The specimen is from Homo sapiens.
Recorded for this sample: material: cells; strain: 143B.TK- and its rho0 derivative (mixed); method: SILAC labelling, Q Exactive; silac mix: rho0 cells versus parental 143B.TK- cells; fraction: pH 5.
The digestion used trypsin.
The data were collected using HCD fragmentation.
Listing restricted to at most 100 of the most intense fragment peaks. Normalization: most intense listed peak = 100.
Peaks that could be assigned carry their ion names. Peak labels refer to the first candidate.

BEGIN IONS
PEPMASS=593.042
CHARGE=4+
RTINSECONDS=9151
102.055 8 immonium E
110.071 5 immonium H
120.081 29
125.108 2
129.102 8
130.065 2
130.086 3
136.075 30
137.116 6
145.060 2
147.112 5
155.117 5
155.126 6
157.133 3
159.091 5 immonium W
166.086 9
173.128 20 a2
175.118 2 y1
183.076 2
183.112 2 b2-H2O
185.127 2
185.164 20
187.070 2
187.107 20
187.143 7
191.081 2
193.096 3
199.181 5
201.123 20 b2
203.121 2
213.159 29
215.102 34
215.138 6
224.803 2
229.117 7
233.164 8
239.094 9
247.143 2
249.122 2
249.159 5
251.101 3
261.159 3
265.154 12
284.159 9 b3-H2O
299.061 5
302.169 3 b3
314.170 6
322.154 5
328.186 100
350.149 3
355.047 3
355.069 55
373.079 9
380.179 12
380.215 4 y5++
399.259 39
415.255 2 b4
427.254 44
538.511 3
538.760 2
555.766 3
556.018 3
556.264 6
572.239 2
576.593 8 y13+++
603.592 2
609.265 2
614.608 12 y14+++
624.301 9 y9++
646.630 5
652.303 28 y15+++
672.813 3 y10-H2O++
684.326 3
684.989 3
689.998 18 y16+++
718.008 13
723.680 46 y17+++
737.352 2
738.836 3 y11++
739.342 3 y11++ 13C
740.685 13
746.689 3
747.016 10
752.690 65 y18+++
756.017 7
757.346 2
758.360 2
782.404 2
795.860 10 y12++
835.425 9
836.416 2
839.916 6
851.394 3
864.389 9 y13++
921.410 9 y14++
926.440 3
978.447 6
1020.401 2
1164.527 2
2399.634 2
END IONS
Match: LSTLLNHNNDTEEEERLWR
Assignment confidence: 99%
Elemental formula: C100H157N31O36; Intensity explained: 30%; Cleavages seen: 11 of 18; Protein match: Nipped-B-like protein (NIPBL, Q6KC79); Protein positions: 1279-1297; Organism: Homo sapiens; Residues the ladder does not order: N9-D10, T11-E14, E15-W18